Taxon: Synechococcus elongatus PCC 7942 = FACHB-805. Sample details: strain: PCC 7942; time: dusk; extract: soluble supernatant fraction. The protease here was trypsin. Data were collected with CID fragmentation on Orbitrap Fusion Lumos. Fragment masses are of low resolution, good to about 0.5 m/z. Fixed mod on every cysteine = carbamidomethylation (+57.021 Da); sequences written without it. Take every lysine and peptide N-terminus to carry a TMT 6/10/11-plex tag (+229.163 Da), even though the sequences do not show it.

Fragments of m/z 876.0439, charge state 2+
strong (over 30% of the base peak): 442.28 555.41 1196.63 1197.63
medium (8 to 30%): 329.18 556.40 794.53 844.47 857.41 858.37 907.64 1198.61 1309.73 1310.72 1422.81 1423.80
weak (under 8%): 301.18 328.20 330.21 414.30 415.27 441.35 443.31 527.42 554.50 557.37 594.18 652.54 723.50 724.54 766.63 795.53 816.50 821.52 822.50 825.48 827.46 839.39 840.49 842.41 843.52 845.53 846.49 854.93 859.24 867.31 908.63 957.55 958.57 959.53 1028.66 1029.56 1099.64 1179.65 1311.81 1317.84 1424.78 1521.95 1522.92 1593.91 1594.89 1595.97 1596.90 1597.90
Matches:
- VILPAALPSIIAGMR | high, 99%
Chemical formula: C78[13C]4H144N19[15N]O19S
Calculated monoisotopic mass: 1750.0742 Da
Mass error: -0.5 ppm
Cleavages seen: 8 of 14
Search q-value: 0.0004
Protein's organism: Synechococcus elongatus
Residues whose order the peaks leave open: P8-I11, A12-R15
Peak annotations:
  301.18 a1
  329.18 b1
  414.30 a2
  442.28 b2
  443.31 b2 M+1
  527.42 a3
  555.41 b3
  556.40 b3 M+1
  723.50 b5
  724.54 b5 M+1
  794.53 b6
  795.53 b6 M+1
  844.47 y8
  845.53 y8 M+1
  907.64 b7
  908.63 b7 M+1
  957.55 y9
  958.57 y9 M+1
  1028.66 y10
  1029.56 y10 M+1
  1099.64 y11
  1196.63 y12
  1197.63 y12 M+1
  1309.73 y13
  1310.72 y13 M+1
  1317.84 b11
  1422.81 y14
  1423.80 y14 M+1